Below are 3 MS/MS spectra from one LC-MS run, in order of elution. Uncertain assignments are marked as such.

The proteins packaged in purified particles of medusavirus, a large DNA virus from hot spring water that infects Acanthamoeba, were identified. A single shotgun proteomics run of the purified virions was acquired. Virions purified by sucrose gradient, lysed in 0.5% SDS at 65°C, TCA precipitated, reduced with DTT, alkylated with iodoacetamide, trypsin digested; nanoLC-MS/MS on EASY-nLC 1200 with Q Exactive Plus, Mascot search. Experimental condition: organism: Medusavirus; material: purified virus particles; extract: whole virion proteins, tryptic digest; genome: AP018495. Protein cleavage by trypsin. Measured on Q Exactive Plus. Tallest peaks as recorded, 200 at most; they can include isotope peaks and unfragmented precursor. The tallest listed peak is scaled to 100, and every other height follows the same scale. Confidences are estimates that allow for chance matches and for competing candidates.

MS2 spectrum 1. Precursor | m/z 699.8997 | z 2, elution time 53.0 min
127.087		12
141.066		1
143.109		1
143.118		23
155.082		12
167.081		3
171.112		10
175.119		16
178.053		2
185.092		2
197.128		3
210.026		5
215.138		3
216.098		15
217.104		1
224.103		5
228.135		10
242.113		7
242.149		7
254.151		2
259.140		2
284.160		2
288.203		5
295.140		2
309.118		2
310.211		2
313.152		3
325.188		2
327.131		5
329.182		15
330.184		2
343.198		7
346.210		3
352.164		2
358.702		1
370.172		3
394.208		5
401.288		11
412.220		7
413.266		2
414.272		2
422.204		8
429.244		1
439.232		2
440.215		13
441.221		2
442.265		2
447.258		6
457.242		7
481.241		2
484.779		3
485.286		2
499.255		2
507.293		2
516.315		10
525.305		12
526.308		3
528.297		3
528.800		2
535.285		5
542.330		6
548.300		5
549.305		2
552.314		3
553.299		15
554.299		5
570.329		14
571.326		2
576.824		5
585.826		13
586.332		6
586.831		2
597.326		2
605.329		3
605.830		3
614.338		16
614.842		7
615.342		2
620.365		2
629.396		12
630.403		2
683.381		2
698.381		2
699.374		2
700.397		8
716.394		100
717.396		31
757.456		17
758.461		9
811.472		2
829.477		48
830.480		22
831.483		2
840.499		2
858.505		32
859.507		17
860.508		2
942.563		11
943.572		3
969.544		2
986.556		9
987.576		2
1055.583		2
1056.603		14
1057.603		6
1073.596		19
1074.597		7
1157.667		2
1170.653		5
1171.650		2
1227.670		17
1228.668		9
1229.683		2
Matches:
1. AVGPSQTQLDLIR with an M+1 precursor (confidence 0.90)
Theoretical neutral mass: 1396.7674 Da
Assigned peaks: 175.119 y1, 288.203 y2, 401.288 y3, 516.315 y4, 629.396 y5, 757.456 y6, 858.505 y7, 986.556 y8, 1073.596 y9, 1170.653 y10, 585.826 y10^2, 1227.670 y11, 614.338 y11^2, 171.112 b2, 228.135 b3, 325.188 b4, 412.220 b5, 840.499 y7-H2O, 969.544 y8-NH3, 484.779 y8-H2O^2, 1055.583 y9-H2O, 528.297 y9-H2O^2, 576.824 y10-H2O^2, 605.329 y11-H2O^2, 605.830 y11-NH3^2, 394.208 b5-H2O, 143.118 a2, 224.103 internal GPS-H2O, 242.113 internal GPS, 254.151 internal VGP, 295.140 internal PSQ-H2O, 313.152 internal PSQ, 343.198 internal TQL, 370.172 internal GPSQ, 528.800 y9-H2O^2 13C, 586.332 y10^2 13C, 586.831 y10^2 13C2, 614.842 y11^2 13C, 615.342 y11^2 13C2, 630.403 y5 13C, 758.461 y6 13C, 859.507 y7 13C, 860.508 y7 13C2, 1074.597 y9 13C, 1171.650 y10 13C, 1228.668 y11 13C

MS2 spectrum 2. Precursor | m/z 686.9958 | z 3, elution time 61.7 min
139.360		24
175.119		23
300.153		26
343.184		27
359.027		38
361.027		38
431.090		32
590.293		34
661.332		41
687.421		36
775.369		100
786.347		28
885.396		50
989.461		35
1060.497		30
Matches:
1. AAQEEVDAALADVNAQESAR with an M+1 precursor (confidence 0.90)
Theoretical neutral mass: 2056.9661 Da
Assigned peaks: 175.119 y1, 590.293 y5, 661.332 y6, 775.369 y7, 989.461 y9, 1060.497 y10, 885.396 b9

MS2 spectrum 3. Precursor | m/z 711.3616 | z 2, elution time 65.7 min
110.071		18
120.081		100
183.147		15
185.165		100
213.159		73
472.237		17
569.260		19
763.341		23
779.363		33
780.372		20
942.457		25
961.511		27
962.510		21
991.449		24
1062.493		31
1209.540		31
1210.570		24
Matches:
1. VLFADLC(+57.02)NNLDK (confidence 0.80)
Assigned peaks: 763.341 y6, 991.449 y8, 1062.493 y9, 1209.540 y10, 213.159 b2, 472.237 y4-NH3, 185.165 a2, 120.081 imm(F)